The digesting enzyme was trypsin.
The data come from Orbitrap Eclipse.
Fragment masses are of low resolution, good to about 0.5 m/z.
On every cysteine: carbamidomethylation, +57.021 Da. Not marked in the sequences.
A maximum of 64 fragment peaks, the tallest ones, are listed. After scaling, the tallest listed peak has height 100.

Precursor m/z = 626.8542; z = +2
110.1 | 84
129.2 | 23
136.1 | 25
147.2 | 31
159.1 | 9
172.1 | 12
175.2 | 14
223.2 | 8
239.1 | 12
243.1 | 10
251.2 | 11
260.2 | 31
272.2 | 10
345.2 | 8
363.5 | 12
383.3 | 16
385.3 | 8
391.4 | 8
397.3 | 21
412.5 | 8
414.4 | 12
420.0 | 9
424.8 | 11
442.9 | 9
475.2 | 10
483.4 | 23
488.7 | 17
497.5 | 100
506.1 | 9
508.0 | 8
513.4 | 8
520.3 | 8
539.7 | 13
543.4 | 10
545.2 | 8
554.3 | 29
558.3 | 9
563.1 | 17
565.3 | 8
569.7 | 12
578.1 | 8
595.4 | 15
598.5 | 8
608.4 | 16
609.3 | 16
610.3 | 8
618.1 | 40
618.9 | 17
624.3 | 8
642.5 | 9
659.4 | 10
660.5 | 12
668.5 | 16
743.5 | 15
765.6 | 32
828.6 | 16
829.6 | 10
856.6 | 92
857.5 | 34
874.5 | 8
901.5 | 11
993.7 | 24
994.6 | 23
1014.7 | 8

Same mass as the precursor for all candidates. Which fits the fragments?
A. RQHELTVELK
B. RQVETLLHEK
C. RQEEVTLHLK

RQEEVTLHLK, candidate C. b and y ions matched in the spectrum: 8 for A, 3 for B and 12 for C.

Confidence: 0.99
Marked peaks:
110.1,immonium H
129.2,a(1) or y(1)-H2O
147.2,y(1)
260.2,y(2)
397.3,b(3)-NH3 or y(3)
414.4,b(3)
497.5,b(8)²⁺
543.4,b(4)
618.1,parent-H2O²⁺
624.3,b(5)-H2O
642.5,b(5)
743.5,b(6)
828.6,a(7)
856.6,b(7)
857.5,b(7) M+1
993.7,b(8)